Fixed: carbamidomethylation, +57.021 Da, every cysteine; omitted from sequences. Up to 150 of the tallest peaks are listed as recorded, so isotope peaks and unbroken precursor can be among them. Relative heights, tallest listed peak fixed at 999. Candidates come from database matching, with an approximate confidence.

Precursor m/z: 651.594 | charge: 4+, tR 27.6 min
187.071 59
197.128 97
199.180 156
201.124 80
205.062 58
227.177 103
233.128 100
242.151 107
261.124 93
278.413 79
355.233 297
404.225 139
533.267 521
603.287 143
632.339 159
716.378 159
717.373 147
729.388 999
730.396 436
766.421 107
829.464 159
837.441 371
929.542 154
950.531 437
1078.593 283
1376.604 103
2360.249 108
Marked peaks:
197.13,internal PV
199.18,internal LL-CO
227.18,internal LL
404.23,y_4
533.27,y_5
603.29,b_5
632.34,y_6
716.38,b_6
717.37,b_6 M+1
729.39,y_7
730.40,y_7 M+1
829.46,b_7
Proposed sequence: RM[Oxidation]ALDLLGDENKIEFIPVEASAR (90%)
Modified residues: oxidation on M2; Formula: C113H187N31O37S; Calculated monoisotopic mass: 2602.3425 Da; Intensity explained: 57%; Backbone bonds with an ion: 7 of 22; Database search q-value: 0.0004; Measured neutral mass: 2602.347 Da

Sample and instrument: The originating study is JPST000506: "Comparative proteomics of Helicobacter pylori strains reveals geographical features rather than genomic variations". Recorded for this sample: organism: Helicobacter pylori. Cleavage enzyme: trypsin.